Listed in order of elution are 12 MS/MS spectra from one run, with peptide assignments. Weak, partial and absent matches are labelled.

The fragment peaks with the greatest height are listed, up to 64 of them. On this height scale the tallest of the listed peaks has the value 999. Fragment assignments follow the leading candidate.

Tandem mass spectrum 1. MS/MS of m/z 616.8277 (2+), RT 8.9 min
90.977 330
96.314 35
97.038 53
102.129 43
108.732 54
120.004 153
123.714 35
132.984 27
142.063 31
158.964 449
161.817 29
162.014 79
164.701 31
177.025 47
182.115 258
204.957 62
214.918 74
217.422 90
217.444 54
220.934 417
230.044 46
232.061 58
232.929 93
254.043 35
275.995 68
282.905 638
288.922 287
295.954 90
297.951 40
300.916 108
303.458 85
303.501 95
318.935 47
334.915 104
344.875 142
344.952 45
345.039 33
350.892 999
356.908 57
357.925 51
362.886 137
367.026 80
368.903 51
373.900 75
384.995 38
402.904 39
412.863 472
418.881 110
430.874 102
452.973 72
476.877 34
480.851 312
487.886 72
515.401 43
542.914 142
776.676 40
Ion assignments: no ion series assigned
Assignment: unidentified

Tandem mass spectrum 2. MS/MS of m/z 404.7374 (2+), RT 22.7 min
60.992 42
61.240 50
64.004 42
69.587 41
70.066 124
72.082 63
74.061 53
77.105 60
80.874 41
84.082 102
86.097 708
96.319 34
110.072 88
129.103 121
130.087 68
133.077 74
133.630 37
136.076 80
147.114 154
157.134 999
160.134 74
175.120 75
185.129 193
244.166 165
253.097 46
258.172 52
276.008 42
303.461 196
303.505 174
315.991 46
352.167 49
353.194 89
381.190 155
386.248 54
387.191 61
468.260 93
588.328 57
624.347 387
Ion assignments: 147.11 [y1 +K] | 244.17 [y2 +P] | 468.26 [y4 +SH] | 624.35 [y6 +GV] | 185.13 [b2 +AI] | 129.10 [y1-H2O] | 130.09 [y1-NH3] | 157.13 [a2] | 381.19 [int GVSH] | 70.07 [immonium P] | 72.08 [immonium V] | 84.08 [immonium K-NH3] | 86.10 [immonium L/I] | 110.07 [immonium H]
Assignment: AIGVSHPK
Confidence: moderate, 65%

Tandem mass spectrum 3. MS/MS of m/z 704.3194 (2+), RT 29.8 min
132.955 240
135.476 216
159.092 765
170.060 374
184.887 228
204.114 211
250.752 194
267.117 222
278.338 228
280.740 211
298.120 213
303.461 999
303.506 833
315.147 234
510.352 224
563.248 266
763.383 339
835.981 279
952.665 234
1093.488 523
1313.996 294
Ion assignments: no ion series assigned
Assignment: no confident match

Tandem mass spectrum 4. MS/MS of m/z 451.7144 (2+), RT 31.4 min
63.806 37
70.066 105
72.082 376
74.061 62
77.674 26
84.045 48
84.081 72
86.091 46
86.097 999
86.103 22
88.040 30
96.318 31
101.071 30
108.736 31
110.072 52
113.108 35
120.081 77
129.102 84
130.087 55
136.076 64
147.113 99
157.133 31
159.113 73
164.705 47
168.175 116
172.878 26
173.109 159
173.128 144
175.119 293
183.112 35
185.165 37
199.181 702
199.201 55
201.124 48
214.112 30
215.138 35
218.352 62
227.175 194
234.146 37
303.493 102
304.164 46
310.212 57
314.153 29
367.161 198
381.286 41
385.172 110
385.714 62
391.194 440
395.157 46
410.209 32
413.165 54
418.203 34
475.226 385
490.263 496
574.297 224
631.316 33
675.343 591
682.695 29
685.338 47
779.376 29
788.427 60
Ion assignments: 175.12 [y1 +R] | 304.16 [y2 +E] | 391.19 [y3 +S] | 490.26 [y4 +V] | 413.17 [b4] | 395.16 [b4-H2O] | 84.05 [a1] | 385.17 [a4] | 72.08 [immonium V] | 88.04 [immonium D] | 101.07 [immonium Q]
Assignment: (-17.03)-QDSVVSER
Confidence: low, 50%
Probable second peptide in the scan: LLTVGQDR, 2+, precursor 451.26. Ions: 227.18 [b2] | 418.20 [y3] | 475.23 [y4] | 574.30 [y5] | 675.34 [y6] | 788.43 [y7]

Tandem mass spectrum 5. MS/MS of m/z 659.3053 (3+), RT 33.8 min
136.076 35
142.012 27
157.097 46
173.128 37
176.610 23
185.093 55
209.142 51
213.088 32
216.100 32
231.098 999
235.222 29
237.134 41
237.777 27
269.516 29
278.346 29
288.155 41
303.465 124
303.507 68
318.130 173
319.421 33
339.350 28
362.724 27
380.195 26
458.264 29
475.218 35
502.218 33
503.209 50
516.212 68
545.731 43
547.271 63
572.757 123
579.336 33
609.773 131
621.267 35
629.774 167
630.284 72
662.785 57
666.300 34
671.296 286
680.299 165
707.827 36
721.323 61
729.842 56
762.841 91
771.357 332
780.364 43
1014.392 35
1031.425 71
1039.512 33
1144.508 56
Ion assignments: no ion series assigned
Assignment: unassigned

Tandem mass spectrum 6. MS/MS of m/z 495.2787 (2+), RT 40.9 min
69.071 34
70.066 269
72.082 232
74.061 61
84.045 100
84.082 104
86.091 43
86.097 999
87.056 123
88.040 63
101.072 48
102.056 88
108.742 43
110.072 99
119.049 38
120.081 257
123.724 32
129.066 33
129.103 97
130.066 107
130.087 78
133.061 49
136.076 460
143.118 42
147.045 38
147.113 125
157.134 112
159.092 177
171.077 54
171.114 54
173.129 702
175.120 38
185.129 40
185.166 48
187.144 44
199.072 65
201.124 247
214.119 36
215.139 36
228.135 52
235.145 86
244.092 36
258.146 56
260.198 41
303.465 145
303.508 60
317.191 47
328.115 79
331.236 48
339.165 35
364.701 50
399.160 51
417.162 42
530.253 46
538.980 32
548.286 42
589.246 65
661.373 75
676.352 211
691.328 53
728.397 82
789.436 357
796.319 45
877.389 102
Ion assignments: 147.11 [y1 +K] | 260.20 [y2 +L] | 331.24 [y3 +A] | 676.35 [y6 +SEE] | 789.44 [y7 +L] | 201.12 [b2 +SI] | 129.10 [y1-H2O] | 130.09 [y1-NH3] | 173.13 [a2] | 417.16 [int SEEA] | 84.05 [immonium E-H2O] | 84.08 [immonium K-NH3] | 86.10 [immonium L/I] | 102.06 [immonium E]
Assignment: SILSEEALK
Confidence: moderate, 80%

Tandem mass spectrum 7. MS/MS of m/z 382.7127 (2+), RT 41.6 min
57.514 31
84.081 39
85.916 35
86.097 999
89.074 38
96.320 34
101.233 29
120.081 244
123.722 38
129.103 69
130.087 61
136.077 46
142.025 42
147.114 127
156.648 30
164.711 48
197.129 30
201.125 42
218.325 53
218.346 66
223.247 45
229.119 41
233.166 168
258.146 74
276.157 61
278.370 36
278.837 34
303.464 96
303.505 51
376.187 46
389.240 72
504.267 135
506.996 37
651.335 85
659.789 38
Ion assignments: 147.11 [y1 +K] | 651.34 [y6] | 201.13 [b2 +IS] | 504.27 [b5 +TTT] | 129.10 [y1-H2O] | 130.09 [y1-NH3] | 84.08 [immonium K-NH3] | 86.10 [immonium L/I]
Assignment: ISTTTNK
Confidence: low, 55%

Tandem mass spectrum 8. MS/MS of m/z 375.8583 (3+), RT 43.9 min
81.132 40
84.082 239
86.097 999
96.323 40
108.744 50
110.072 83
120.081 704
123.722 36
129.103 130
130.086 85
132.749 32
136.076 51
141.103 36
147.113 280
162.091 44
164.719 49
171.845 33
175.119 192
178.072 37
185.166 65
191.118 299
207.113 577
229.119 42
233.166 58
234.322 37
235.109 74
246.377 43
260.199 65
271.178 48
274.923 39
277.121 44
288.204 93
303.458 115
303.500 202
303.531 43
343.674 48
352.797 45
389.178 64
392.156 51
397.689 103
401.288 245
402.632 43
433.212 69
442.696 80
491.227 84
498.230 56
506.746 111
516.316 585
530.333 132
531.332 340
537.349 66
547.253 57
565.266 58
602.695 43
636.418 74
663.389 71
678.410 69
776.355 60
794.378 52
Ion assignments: 175.12 [y1 +R] | 288.20 [y2 +L] | 401.29 [y3 +L] | 663.39 [y5 +DF] | 506.75 [y8 2+ +TC[+58.0055]S] | 271.18 [y2-NH3] | 531.33 [y4-NH3] | 498.23 [y8-NH3 2+] | 86.10 [immonium L/I] | 120.08 [immonium F]
Assignment: LTC[+58.0055]SDFLLR
Confidence: low, 60%

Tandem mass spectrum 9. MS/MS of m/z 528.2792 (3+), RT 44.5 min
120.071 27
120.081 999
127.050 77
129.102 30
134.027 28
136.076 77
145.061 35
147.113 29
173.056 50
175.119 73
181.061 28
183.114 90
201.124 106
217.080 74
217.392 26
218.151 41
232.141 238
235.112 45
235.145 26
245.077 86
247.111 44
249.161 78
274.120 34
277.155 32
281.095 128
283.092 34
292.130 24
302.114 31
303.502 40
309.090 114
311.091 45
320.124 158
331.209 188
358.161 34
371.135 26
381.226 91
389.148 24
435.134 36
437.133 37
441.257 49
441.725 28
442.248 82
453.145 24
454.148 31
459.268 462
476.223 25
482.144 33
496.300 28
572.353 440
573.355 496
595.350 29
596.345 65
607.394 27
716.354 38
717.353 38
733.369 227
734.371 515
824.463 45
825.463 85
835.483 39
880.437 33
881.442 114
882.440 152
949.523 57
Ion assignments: 147.11 [y1 +K] | 381.23 [y3 +PH] | 835.48 [y8] | 949.52 [y9 +N] | 245.08 [b2 +DE] | 358.16 [b3 +L] | 129.10 [y1-H2O] | 217.08 [a2] | 136.08 [immonium Y]
Assignment: DELYINGGQVLPHK
Confidence: low, 55%

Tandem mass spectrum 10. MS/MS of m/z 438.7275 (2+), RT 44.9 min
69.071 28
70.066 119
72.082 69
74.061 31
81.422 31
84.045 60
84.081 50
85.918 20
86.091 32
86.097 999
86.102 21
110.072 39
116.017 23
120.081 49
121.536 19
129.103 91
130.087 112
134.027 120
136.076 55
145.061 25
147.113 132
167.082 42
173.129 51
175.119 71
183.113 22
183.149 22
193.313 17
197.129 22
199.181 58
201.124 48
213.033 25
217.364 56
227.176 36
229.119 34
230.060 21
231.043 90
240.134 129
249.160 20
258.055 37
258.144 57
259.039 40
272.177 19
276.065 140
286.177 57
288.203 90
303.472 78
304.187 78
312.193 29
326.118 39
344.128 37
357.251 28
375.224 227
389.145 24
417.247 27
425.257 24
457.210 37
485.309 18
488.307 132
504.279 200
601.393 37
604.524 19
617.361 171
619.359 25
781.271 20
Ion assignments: 147.11 [y1 +K] | 375.22 [y3 +DL] | 488.31 [y4 +L] | 601.39 [y5 +I] | 276.07 [b2 +C[+58.0055]N] | 389.15 [b3 +I] | 129.10 [y1-H2O] | 130.09 [y1-NH3] | 258.06 [b2-H2O] | 259.04 [b2-NH3] | 134.03 [a1] | 199.18 [int IL-CO] | 201.12 [int LD-CO] | 227.18 [int IL] | 229.12 [int LD] | 84.08 [immonium K-NH3] | 86.10 [immonium L/I]
Assignment: C[+58.0055]NILDLK
Confidence: low, 50%

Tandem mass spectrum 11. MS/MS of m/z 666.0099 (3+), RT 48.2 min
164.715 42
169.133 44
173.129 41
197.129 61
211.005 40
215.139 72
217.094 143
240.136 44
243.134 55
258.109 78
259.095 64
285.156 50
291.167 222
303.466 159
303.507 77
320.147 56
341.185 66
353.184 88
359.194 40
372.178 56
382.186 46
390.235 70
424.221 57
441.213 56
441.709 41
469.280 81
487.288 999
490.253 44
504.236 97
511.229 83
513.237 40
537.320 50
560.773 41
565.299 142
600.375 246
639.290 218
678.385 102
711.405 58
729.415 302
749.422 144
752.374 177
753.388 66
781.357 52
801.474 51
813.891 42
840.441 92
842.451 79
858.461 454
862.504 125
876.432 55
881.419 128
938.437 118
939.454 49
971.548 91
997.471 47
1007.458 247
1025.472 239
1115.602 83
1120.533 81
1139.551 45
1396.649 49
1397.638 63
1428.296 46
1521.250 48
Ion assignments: no ion series assigned
Assignment: unassigned

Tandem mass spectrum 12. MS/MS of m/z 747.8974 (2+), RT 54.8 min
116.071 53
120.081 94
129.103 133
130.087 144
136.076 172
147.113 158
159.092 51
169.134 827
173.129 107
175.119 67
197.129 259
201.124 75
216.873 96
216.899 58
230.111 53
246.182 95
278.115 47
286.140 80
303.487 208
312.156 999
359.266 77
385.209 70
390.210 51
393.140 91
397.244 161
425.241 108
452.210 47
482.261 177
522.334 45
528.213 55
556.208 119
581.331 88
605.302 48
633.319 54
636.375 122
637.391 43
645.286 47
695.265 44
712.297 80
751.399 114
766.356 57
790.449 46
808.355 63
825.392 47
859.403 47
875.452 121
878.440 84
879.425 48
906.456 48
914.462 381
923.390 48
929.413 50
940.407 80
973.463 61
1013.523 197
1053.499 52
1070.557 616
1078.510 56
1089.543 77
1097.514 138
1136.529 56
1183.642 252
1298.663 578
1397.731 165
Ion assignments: no ion series assigned
Assignment: no confident match

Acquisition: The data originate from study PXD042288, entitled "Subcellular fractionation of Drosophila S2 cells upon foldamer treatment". This one is from Drosophila melanogaster. Conditions of this sample: material: cultured cells; medium: Schneider's Drosophila medium; time: 48 h. Protease used: trypsin. How were the spectra acquired? On Q Exactive HF, using HCD.